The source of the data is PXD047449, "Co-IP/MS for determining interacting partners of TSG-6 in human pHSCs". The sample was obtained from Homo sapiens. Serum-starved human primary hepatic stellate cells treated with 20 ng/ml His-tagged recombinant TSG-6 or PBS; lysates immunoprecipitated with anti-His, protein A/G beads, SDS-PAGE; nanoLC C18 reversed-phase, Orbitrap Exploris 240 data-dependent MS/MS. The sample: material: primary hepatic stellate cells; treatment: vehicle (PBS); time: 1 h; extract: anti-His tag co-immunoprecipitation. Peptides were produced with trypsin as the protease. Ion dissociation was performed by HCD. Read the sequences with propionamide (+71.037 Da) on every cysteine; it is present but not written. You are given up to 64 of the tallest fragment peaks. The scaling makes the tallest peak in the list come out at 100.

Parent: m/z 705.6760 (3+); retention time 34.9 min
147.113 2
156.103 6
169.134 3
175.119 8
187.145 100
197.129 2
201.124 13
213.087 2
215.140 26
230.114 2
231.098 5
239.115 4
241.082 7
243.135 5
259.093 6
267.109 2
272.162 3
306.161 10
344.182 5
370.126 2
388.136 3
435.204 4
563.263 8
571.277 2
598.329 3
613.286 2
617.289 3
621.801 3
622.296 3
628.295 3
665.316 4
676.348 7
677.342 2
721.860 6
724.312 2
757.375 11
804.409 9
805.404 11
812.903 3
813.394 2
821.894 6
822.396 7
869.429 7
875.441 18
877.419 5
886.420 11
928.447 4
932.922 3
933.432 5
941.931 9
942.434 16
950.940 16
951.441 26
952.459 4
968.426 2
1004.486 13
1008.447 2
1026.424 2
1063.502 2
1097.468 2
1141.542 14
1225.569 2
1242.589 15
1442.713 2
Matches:
- TLEEEAK[+72.0211]THEAQIQEMR - moderate, 75%
Fragment assignments: 175.119 -> y1, 187.145 -> a2, 197.129 -> b2-H2O, 215.140 -> b2, 231.098 -> internal EE-CO, 239.115 -> internal TH, 241.082 -> internal EE-H2O, 243.135 -> internal LE, 259.093 -> internal EE, 267.109 -> internal HE, 272.162 -> internal AK[+72.0211], 306.161 -> y2, 344.182 -> b3, 370.126 -> internal EEE-H2O, 388.136 -> internal EEE, 435.204 -> y3, 563.263 -> y4, 571.277 -> y9^2, 613.286 -> y10-NH3^2, 621.801 -> y10^2, 676.348 -> y5, 721.860 -> y11^2, 757.375 -> y12^2, 804.409 -> y6, 813.394 -> y13-NH3^2, 821.894 -> y13^2, 822.396 -> y13^2 13C, 875.441 -> y7, 877.419 -> y14-H2O^2, 886.420 -> y14^2, 941.931 -> y15-H2O^2, 942.434 -> y15-NH3^2, 950.940 -> y15^2, 951.441 -> y15^2 13C, 1004.486 -> y8, 1141.542 -> y9, 1225.569 -> y10-NH3, 1242.589 -> y10, 1442.713 -> y11